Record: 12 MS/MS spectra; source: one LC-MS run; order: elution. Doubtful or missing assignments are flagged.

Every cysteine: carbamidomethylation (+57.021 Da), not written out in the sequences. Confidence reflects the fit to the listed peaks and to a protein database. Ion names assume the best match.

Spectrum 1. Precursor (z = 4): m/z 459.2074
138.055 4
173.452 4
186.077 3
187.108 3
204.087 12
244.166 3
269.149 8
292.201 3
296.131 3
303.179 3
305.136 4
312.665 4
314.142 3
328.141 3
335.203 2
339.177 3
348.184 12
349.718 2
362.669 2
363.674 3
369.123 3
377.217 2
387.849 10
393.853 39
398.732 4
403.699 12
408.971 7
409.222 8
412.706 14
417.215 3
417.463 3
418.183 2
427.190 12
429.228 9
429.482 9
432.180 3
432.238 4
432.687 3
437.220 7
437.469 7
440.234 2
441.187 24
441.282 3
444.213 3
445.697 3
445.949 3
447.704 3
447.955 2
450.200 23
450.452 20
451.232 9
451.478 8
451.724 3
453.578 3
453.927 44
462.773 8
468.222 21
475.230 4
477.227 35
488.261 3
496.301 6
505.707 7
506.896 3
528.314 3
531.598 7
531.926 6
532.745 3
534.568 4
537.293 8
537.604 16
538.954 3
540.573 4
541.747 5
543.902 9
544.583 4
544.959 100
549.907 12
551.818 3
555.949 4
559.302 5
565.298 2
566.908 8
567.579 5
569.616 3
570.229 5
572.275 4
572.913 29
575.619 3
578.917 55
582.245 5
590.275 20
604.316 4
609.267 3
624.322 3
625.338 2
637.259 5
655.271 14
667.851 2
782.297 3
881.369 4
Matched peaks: none
Proposed sequence: not identified

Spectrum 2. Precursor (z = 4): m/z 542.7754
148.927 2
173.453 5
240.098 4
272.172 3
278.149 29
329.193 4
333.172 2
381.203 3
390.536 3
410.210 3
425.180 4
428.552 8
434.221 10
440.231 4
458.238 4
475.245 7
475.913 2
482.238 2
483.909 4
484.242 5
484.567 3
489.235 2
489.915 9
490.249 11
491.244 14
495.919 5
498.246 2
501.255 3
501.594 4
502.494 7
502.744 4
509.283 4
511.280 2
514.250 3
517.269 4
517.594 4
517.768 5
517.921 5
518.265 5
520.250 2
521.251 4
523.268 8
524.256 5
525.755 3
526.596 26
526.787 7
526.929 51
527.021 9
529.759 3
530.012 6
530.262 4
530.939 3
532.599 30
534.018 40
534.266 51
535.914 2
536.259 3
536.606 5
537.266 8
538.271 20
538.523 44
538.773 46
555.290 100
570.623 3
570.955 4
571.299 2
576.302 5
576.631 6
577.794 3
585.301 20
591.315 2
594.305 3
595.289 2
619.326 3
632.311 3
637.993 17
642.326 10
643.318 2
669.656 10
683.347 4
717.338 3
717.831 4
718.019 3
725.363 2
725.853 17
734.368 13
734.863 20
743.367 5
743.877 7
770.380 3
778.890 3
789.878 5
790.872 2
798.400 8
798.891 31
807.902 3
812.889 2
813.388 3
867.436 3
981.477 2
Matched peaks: b2-NH3 = 240.10; y2 = 272.17; y5++ = 278.15; y3 = 329.19; y6-H2O++ = 333.17; b4-NH3 = 425.18; y8++ = 434.22; y4-H2O = 440.23; y4 = 458.24; y10-H2O++ = 482.24; y10++ = 491.24; b16+++ = 495.92; b11-NH3++ = 517.27; b11-NH3++ isotope = 517.77; b5-H2O = 523.27; prec-H2O++++ = 538.27; prec-NH3++++ = 538.52; prec-NH3++++ isotope = 538.77; y5 = 555.29; b18+++ = 570.96; y18+++ = 576.30; y18+++ isotope = 576.63; b12-H2O++ = 585.30; b12++ = 594.31; b6-NH3 = 595.29; y20+++ = 637.99; b14-H2O++ = 642.33; y6 = 683.35; b16-H2O++ = 734.37; b16-NH3++ = 734.86; b16++ = 743.37; y7 = 770.38; y16++ = 778.89; b17-H2O++ = 798.40; b17-NH3++ = 798.89; y8 = 867.44; y10 = 981.48
Proposed sequence: QQGQVAGARGPHGGPSQPT[+27.9949]GPR
Certainty: 0.90
Mods: formylation on T19
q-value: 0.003
Order not fixed by the main ion series: G3-Q4, V5-A6, G7-H12, P21-R22

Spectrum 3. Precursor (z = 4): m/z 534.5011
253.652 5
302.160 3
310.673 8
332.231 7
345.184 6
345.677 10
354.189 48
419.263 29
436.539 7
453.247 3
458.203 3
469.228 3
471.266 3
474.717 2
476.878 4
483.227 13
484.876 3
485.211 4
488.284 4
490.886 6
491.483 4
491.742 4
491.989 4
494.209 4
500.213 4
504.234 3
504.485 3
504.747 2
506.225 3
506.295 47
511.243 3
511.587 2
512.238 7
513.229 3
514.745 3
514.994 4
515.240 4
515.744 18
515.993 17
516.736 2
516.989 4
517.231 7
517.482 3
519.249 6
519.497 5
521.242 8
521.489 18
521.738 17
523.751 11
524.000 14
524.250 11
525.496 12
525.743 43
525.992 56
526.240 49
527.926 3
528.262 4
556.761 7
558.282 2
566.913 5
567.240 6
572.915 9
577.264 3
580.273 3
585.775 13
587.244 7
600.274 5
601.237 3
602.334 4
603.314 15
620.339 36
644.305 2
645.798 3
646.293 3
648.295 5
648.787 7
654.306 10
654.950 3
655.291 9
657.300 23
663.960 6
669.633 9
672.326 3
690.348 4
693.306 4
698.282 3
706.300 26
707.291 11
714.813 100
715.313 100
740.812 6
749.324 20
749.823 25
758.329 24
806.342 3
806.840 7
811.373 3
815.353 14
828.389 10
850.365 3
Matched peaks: y5++ = 253.65; y6-NH3++ = 302.16; y6++ = 310.67; y3 = 332.23; y7-H2O++ = 345.18; y7-NH3++ = 345.68; y7++ = 354.19; y4 = 419.26; y12+++ = 436.54; b3 = 458.20; b7-NH3++ = 474.72; b11+++ = 476.88; b7++ = 483.23; y5-H2O = 488.28; y5 = 506.30; y10++ = 512.24; b8++ = 556.76; b14+++ = 572.92; y11-NH3++ = 577.26; y11++ = 585.78; b4 = 587.24; b9++ = 600.27; y6-H2O = 602.33; y6-NH3 = 603.31; y6 = 620.34; y12-NH3++ = 645.80; b10-H2O++ = 648.30; b10-NH3++ = 648.79; y12++ = 654.31; b10++ = 657.30; y7-NH3 = 690.35; b5-NH3 = 698.28; b11-NH3++ = 706.30; b11++ = 714.81; b11++ isotope = 715.31; b12-H2O++ = 749.32; b12-NH3++ = 749.82; b12++ = 758.33; b13-H2O++ = 806.34; b13-NH3++ = 806.84; b13++ = 815.35; b6 = 828.39
Proposed sequence: [+43.0058]-EREEQIHFSNDSNSSGKK
Certainty: 0.80

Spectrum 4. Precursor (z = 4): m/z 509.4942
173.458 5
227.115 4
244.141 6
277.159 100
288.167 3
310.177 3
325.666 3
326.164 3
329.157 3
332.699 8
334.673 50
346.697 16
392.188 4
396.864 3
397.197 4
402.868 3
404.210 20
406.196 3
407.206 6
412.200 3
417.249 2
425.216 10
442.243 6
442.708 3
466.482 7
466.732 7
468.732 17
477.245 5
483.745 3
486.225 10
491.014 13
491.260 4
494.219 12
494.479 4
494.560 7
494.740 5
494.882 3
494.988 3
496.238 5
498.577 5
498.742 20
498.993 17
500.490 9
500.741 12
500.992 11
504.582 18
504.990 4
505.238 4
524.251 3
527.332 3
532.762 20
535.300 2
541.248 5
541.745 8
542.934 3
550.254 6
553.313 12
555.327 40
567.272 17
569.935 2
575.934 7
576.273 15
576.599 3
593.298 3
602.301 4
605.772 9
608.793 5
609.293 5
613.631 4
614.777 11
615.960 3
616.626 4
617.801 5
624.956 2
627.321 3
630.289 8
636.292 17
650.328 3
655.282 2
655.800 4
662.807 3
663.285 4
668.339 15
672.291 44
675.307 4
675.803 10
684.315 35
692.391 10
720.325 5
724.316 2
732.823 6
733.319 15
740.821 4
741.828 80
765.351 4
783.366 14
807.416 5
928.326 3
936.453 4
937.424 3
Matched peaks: int SR = 244.14; y4++ = 277.16; y2 = 310.18; y5-H2O++ = 325.67; b2 = 329.16; y5++ = 334.67; b5++ = 346.70; y6++ = 392.19; b6++ = 404.21; int SRY = 407.21; b3-NH3 = 425.22; b3 = 442.24; y7++ = 442.71; y15++++ = 466.48; y15++++ isotope = 466.73; b7++ = 468.73; y8++ = 486.23; y12+++ = 494.22; prec-H2O++++ = 504.99; prec-NH3++++ = 505.24; b8-NH3++ = 524.25; a4 = 527.33; b8++ = 532.76; y4-H2O = 535.30; y9-H2O++ = 541.25; y9-NH3++ = 541.75; y9++ = 550.25; y4 = 553.31; b4 = 555.33; b9-H2O++ = 567.27; b14+++ = 575.93; b9++ = 576.27; y10-H2O++ = 605.77; y10++ = 614.78; b10-H2O++ = 617.80; b15+++ = 630.29; y5-H2O = 650.33; y11-H2O++ = 663.29; y5 = 668.34; y11++ = 672.29; b11-H2O++ = 675.31; b11-NH3++ = 675.80; b11++ = 684.32; b5 = 692.39; b12-H2O++ = 732.82; b12-NH3++ = 733.32; y12++ = 740.82; b12++ = 741.83; y6-H2O = 765.35; y6 = 783.37; b6 = 807.42; b7 = 936.45
Proposed sequence: [+43.0058]-ERLLHDEQSTDDSRYK
Certainty: 0.90
Mods: carbamylation on the N-terminus
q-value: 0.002
Order not fixed by the main ion series: S13-R14

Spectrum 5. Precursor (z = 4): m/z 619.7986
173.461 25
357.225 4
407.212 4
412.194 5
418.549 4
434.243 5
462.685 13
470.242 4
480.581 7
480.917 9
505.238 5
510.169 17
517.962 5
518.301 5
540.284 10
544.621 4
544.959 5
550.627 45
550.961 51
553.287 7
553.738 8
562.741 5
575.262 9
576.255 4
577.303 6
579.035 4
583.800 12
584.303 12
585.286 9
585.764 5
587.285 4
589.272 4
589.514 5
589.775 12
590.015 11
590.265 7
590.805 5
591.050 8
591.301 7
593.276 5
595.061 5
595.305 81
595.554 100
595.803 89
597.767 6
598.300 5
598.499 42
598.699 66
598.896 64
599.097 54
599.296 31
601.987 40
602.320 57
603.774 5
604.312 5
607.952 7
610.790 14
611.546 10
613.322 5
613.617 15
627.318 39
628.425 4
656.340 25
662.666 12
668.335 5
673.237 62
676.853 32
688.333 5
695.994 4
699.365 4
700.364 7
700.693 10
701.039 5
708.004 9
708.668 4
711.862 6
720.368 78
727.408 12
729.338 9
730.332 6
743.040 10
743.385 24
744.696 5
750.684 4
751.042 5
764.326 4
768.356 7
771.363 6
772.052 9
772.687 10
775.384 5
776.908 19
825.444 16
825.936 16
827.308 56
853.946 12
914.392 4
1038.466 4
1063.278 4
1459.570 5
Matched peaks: b4-H3PO4 = 412.19; y12+++ = 418.55; b8++ = 462.69; b9-H3PO4++ = 470.24; y14+++ = 480.58; y14+++ isotope = 480.92; b4 = 510.17; y10++ = 540.28; y16+++ = 550.63; y16+++ isotope = 550.96; b10-H2O++ = 553.74; b10++ = 562.74; b5-H3PO4 = 575.26; y11++ = 583.80; y6-H2O = 584.30; y6-NH3 = 585.29; b16+++ = 593.28; prec-H3PO4++++ = 595.31; prec-H3PO4++++ isotope = 595.55; prec-H3PO4++++ 2nd isotope = 595.80; y18+++ = 601.99; y6 = 602.32; b11-NH3++ = 603.77; y12++ = 627.32; y19+++ = 656.34; y13-NH3++ = 668.34; b5 = 673.24; y13++ = 676.85; y7 = 699.37; y14-NH3++ = 711.86; y14++ = 720.37; b7-H3PO4 = 729.34; y15++ = 776.91; y16++ = 825.44; b7 = 827.31; y17++ = 853.95
Proposed sequence: RAS[+79.9663]DYPGPLSVSSHSRPEAPGTK
Certainty: 0.95
Mods: phosphorylation on S3
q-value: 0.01
Order not fixed by the main ion series: R1-D4, H14-R16, E18-K23

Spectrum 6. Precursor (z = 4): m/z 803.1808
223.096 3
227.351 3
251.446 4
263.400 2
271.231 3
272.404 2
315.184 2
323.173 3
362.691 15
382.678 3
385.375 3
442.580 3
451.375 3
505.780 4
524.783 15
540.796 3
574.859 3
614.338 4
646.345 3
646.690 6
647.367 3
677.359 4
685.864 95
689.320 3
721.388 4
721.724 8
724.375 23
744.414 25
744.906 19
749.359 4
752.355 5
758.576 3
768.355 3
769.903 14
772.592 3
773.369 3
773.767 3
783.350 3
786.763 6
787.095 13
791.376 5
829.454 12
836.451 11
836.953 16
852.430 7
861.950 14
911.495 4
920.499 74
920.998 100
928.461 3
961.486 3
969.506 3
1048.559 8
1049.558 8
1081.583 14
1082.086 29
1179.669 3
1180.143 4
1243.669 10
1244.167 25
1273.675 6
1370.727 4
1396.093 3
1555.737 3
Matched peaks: a3 = 315.18; int PPQ = 323.17; y8++ = 362.69; y11++ = 524.78; b13++ = 646.35; y14-NH3++ = 677.36; y14++ = 685.86; y15++ = 721.39; y8 = 724.38; b15++ = 744.41; y16++ = 769.90; b24+++ = 786.76; b24+++ isotope = 787.10; b25+++ = 829.45; b17++ = 836.45; b17++ isotope = 836.95; y9 = 852.43; y18++ = 861.95; y19++ = 911.50; b19++ = 920.50; b19++ isotope = 921.00; y11 = 1048.56; y11 isotope = 1049.56; b22++ = 1081.58; b22++ isotope = 1082.09; b25++ = 1243.67; b25++ isotope = 1244.17; y13 = 1273.68; y14 = 1370.73
Proposed sequence: RAN[+0.9840]SVQAARPAPAPVPSPAPPQPVQPGPPGGSR
Certainty: 0.65
Could also be: RANSVQ[+0.9840]AARPAPAPVPSPAPPQPVQPGPPGGSR - 0.10

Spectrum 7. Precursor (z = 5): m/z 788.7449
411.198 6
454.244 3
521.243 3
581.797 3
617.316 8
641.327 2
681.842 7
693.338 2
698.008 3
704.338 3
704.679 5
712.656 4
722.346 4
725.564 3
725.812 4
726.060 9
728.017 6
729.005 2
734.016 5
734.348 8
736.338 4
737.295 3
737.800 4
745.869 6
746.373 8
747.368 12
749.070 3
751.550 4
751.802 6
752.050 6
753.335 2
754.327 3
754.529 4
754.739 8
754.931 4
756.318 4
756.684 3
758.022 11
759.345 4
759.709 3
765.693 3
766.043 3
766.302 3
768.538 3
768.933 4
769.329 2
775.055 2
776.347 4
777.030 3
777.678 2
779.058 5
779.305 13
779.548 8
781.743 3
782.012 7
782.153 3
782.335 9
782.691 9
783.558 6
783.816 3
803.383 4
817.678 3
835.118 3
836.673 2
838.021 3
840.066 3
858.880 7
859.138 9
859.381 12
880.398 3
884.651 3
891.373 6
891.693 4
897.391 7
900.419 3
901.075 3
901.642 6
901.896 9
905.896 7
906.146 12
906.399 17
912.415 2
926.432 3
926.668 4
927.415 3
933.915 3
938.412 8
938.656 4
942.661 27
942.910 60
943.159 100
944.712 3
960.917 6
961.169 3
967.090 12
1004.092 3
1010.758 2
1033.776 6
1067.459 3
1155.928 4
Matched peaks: b10++ = 521.24; y11++ = 581.80; y12++ = 617.32; y13++ = 681.84; y15++ = 745.87; y15++ isotope = 746.37; y35^5 = 754.33; y35^5 isotope = 754.53; y36^5 = 768.54; b15-H2O++ = 782.34; y16++ = 803.38; y17-H2O++ = 858.88; y17-NH3++ = 859.38; b9 = 912.42; y27+++ = 967.09; y29+++ = 1033.78
Proposed sequence: TAM[+15.9949]STPHVAEPAENEHDEQDEN[+0.9840]GAEASAELRADAMAK
Certainty: 0.45

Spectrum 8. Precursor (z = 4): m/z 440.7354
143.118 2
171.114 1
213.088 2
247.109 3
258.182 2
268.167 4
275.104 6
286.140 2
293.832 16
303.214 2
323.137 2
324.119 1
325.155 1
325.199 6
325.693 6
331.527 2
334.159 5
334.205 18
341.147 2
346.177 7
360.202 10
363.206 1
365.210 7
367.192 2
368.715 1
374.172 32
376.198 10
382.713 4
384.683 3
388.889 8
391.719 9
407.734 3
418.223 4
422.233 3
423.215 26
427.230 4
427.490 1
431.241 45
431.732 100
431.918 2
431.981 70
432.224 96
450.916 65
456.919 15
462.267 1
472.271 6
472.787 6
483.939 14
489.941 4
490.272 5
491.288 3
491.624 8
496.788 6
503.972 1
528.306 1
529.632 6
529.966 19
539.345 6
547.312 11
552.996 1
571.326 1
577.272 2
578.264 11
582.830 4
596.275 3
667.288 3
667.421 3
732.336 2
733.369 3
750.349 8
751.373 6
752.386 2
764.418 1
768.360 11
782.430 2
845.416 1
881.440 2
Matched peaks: b2-H2O = 275.10; y7+++ = 293.83; y2 = 303.21; y5-NH3++ = 325.69; y8+++ = 331.53; y5++ = 334.21; int PN[+0.9840]Q = 341.15; y9+++ = 365.21; b3-H2O = 374.17; y10+++ = 388.89; y6++ = 391.72; y7-NH3++ = 431.73; y12+++ = 456.92; y13+++ = 489.94; y13+++ isotope = 490.27; y8++ = 496.79; y4 = 539.35; y9++ = 547.31; int PN[+0.9840]QVH = 577.27; b5-H2O = 578.26; y10++ = 582.83; b5 = 596.28; b7-H2O = 750.35; b7 = 768.36; y6 = 782.43; b8 = 881.44
Proposed sequence: EYVGFATLPN[+0.9840]QVHRK
Certainty: 0.98
Mods: deamidation on N10
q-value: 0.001
Order not fixed by the main ion series: E1-Y2, G4-F5, V12-H13, R14-K15

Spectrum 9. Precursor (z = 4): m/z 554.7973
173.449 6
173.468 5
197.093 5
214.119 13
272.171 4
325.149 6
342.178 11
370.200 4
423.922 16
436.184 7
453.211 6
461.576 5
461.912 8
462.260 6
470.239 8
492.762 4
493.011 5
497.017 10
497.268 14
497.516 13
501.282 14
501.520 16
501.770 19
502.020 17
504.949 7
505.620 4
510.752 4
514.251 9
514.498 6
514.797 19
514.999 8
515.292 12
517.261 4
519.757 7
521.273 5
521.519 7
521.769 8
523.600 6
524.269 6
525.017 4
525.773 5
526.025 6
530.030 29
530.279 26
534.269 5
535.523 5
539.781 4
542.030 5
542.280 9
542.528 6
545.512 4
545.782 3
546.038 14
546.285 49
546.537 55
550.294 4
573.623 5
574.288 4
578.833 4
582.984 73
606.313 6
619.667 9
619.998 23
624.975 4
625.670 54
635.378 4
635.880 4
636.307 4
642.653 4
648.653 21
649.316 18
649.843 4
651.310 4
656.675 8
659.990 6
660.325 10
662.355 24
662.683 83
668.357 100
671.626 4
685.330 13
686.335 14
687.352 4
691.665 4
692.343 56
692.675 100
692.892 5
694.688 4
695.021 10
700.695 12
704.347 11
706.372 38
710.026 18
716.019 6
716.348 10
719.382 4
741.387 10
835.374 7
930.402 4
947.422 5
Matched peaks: b2-NH3 = 197.09; b2 = 214.12; b3-NH3 = 325.15; b3 = 342.18; y10+++ = 423.92; b4-NH3 = 453.21; y11+++ = 462.26; b4 = 470.24; y16++++ = 501.52; y16++++ isotope = 501.77; y16++++ 2nd isotope = 502.02; y12+++ = 504.95; y17++++ = 530.03; y17++++ isotope = 530.28; prec-H2O++++ = 550.29; y9++ = 578.83; y14+++ = 582.98; y15+++ = 625.67; y10++ = 635.38; y10++ isotope = 635.88; y16+++ = 668.36; y11++ = 692.89; y17+++ = 706.37; b8-NH3 = 930.40; b8 = 947.42
Proposed sequence: VNQQSFQDIKPMRDQIIR
Certainty: 0.99
Mods: none
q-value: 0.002
Order not fixed by the main ion series: S5-F6, K10-R18

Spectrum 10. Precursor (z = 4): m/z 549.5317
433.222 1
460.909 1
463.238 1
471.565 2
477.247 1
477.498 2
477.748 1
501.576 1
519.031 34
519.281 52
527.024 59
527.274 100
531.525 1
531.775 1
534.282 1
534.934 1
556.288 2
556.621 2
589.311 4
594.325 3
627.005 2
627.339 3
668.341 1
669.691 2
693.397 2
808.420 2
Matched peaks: none
Proposed sequence: unidentified

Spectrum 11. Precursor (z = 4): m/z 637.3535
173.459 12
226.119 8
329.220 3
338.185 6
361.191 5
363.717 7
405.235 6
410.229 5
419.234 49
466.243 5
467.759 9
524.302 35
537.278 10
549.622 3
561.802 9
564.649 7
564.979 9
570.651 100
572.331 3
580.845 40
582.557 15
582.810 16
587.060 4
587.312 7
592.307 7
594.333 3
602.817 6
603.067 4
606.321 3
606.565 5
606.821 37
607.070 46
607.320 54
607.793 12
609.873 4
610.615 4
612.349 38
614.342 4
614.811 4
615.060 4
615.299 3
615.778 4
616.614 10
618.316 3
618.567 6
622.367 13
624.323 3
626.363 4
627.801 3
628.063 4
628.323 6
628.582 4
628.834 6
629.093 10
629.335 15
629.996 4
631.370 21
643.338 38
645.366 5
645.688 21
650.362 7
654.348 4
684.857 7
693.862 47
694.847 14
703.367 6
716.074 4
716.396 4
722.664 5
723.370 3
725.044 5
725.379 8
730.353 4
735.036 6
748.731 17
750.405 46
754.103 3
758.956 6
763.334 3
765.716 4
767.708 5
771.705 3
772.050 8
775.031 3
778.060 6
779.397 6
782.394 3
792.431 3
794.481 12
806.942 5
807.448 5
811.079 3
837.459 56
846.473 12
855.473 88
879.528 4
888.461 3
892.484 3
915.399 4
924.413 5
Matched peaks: int PQ = 226.12; b8-H2O++ = 410.23; b8++ = 419.23; b9++ = 467.76; b10++ = 524.30; y15+++ = 570.65; b11-NH3++ = 572.33; b11++ = 580.85; b6-H2O = 594.33; b6 = 612.35; b12-H2O++ = 622.37; b12++ = 631.37; y11++ = 643.34; y17+++ = 645.69; y12-H2O++ = 684.86; y12++ = 693.86; y13++ = 750.41; b15-H2O++ = 792.43; y14++ = 806.94; y14++ isotope = 807.45; b8 = 837.46; y15-H2O++ = 846.47; y15++ = 855.47
Proposed sequence: RPGTLSPQPLLTPQDPAALS[+27.9949]FRR
Certainty: 0.30

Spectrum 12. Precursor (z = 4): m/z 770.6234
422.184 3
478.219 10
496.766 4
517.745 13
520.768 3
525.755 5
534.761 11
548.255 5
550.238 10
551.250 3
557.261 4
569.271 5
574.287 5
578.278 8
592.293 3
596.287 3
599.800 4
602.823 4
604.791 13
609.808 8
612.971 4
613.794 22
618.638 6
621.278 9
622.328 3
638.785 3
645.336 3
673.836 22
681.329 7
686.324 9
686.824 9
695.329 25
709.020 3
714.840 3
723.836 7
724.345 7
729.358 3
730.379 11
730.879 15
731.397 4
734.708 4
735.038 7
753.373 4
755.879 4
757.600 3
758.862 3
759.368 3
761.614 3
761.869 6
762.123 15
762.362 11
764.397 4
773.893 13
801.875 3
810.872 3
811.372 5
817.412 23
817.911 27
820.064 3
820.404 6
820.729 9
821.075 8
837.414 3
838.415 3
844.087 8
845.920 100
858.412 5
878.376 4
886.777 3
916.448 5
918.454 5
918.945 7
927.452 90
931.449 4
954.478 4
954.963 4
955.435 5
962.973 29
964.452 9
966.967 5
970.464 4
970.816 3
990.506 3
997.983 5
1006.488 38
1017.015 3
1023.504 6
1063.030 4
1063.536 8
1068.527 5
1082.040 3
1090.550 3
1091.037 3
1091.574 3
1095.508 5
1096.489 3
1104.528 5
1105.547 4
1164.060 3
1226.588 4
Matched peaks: y3 = 422.18; b8++ = 478.22; y8++ = 517.75; b9-H2O++ = 525.76; b9++ = 534.76; y4 = 550.24; b10-H2O++ = 569.27; y9++ = 574.29; b10++ = 578.28; b11-H2O++ = 604.79; y10++ = 609.81; b11++ = 613.79; y16+++ = 618.64; y5 = 621.28; b5 = 622.33; y11++ = 673.84; b12-H2O++ = 686.32; b12-NH3++ = 686.82; b12++ = 695.33; y19+++ = 709.02; b13-H2O++ = 714.84; b13++ = 723.84; y12++ = 730.38; y12++ isotope = 730.88; b20+++ = 734.71; b20+++ isotope = 735.04; b6 = 753.37; y13++ = 773.89; b15-H2O++ = 801.88; b15++ = 810.87; b15++ isotope = 811.37; y14++ = 817.41; y14++ isotope = 817.91; y22+++ = 820.06; b22+++ = 820.40; y15-NH3++ = 837.41; b23+++ = 844.09; y15++ = 845.92; b16-H2O++ = 858.41; y7 = 878.38; b24+++ = 886.78; y16-H2O++ = 918.45; y16-NH3++ = 918.95; y16++ = 927.45; b17++ = 931.45; b8 = 955.44; y17++ = 962.97; b18++ = 966.97; y18-NH3++ = 997.98; y18++ = 1006.49; b19++ = 1023.50; y19++ = 1063.03; y19++ isotope = 1063.54; b9 = 1068.53; y21++ = 1164.06; b11 = 1226.59
Proposed sequence: K[+43.0058]HEALMSDLSAYGSSIQALREQAQSCR
Certainty: 0.45
Could also be: [+43.0058]-KHEALMSDLSAYGSSIQALREQAQSCR - 0.35

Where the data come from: Origin (species): Mus musculus. Recorded for this sample: run type: fraction series; strain: C57BL/6; material: cerebellum; extract: synaptosome fraction; treatment: DSSO cross-linking; fraction: SCX fraction 19. Peptides were produced with trypsin as the protease. Fragmentation was carried out by CID, with LTQ Orbitrap Elite as the instrument.